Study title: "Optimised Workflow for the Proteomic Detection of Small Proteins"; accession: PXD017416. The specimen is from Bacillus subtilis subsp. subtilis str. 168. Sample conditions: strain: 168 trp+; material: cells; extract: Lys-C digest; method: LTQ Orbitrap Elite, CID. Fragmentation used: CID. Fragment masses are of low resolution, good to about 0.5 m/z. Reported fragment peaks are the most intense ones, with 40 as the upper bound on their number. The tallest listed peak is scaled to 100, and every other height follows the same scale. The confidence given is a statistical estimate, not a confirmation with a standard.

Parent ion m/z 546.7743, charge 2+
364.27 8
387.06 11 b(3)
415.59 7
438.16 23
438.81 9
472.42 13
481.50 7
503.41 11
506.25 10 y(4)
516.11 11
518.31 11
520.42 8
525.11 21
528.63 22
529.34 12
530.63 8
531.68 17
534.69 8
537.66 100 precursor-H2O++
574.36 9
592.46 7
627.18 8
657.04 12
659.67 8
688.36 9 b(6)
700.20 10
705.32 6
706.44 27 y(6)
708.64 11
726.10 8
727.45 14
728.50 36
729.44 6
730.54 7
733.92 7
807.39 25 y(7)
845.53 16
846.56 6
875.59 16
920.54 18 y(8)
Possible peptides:
1) (carb)-ELTSLTEEK 0.80
Observed mass: 1091.534 Da